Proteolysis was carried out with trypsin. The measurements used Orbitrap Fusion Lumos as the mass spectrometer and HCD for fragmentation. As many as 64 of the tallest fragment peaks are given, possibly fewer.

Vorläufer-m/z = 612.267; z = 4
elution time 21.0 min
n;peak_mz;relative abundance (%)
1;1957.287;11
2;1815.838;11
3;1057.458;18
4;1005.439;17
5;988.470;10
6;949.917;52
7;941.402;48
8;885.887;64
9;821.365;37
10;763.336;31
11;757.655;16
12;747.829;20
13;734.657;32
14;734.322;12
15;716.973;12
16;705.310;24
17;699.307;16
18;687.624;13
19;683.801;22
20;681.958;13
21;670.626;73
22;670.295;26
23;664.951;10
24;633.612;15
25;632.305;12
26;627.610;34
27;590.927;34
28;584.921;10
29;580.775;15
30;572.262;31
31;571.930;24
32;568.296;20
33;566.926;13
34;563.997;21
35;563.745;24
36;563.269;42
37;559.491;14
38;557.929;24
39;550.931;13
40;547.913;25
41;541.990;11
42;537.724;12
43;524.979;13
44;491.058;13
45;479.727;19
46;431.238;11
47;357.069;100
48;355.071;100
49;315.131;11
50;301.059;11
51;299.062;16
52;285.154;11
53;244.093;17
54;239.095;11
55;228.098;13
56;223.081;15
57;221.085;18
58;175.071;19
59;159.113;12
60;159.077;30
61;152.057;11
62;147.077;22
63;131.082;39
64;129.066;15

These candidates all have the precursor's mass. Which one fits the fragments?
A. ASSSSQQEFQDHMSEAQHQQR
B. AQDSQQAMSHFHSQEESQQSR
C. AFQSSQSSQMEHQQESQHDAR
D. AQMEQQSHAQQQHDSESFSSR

Select A (ASSSSQQEFQDHMSEAQHQQR). Matched b and y ions per candidate: 15 for A, 1 for B, 0 for C and 0 for D.

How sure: near certain
Identified fragments:
* 131.082 = a2
* 159.077 = b2
* 228.098 = b3-18
* 315.131 = b4-18
* 431.238 = y3
* 547.913 = y13^3
* 568.296 = y4
* 590.927 = y14^3
* 633.612 = y15^3
* 683.801 = y11^2
* 705.310 = y17^3
* 734.322 = y18^3
* 747.829 = y12^2
* 763.336 = y19^3
* 821.365 = y13^2
* 885.887 = y14^2
* 941.402 = y15-17^2
* 949.917 = y15^2
* 1005.439 = y16-17^2
* 1057.458 = y17^2